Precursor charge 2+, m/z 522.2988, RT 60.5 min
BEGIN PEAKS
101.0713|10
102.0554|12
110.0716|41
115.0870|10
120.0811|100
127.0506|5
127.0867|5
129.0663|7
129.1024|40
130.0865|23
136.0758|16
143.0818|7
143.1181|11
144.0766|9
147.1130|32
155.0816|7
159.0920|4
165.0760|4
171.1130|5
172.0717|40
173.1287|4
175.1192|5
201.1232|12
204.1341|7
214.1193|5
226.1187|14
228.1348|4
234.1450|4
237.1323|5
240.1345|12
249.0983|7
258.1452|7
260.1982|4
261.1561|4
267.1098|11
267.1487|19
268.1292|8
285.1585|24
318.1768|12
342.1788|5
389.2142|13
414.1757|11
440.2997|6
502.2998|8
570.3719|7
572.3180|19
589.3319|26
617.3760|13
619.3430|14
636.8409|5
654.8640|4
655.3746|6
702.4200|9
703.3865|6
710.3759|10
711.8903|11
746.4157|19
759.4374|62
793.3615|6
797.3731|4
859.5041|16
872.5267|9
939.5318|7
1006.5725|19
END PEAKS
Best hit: NGLGLSLAGNK [secure, 99%]
Elemental formula: C44H78N14O15
Bond coverage: 9 of 10
Taxon: Mus musculus
Neutral mass: 1042.583 Da
Ion assignments:
BEGIN PEAKS
101.0713|10 "?"
102.0554|12 "?"
110.0716|41 "?"
115.0870|10 "?"
120.0811|100 "?"
127.0506|5 "?"
127.0867|5 "?"
129.0663|7 "?"
129.1024|40 "y1-18"
130.0865|23 "y1-17"
136.0758|16 "?"
143.0818|7 "?"
143.1181|11 "?"
144.0766|9 "a2"
147.1130|32 "y1"
155.0816|7 "?"
159.0920|4 "?"
165.0760|4 "?"
171.1130|5 "?"
172.0717|40 "b2"
173.1287|4 "?"
175.1192|5 "?"
201.1232|12 "?"
204.1341|7 "?"
214.1193|5 "?"
226.1187|14 "?"
228.1348|4 "internal GLG"
234.1450|4 "?"
237.1323|5 "?"
240.1345|12 "internal GLS-18"
249.0983|7 "?"
258.1452|7 "internal GLS"
260.1982|4 "?"
261.1561|4 "y2"
267.1098|11 "?"
267.1487|19 "b3-18"
268.1292|8 "b3-17"
285.1585|24 "b3"
318.1768|12 "y3"
342.1788|5 "b4"
389.2142|13 "y4"
414.1757|11 "?"
440.2997|6 "?"
502.2998|8 "y5"
570.3719|7 "?"
572.3180|19 "?"
589.3319|26 "y6"
617.3760|13 "?"
619.3430|14 "?"
636.8409|5 "?"
654.8640|4 "?"
655.3746|6 "b7"
702.4200|9 "y7"
703.3865|6 "?"
710.3759|10 "?"
711.8903|11 "?"
746.4157|19 "?"
759.4374|62 "y8"
793.3615|6 "?"
797.3731|4 "?"
859.5041|16 "?"
872.5267|9 "y9"
939.5318|7 "?"
1006.5725|19 "?"
END PEAKS

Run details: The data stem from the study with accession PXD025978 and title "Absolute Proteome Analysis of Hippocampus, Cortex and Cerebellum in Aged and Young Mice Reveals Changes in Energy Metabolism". The sample analysed here came from Mus musculus. Experimental condition: strain: C57BL/10J; extract: SDS lysate, MED FASP LysC and trypsin digest. The peptides result from digestion with trypsin. Spectra were recorded on Q Exactive HF using HCD fragmentation.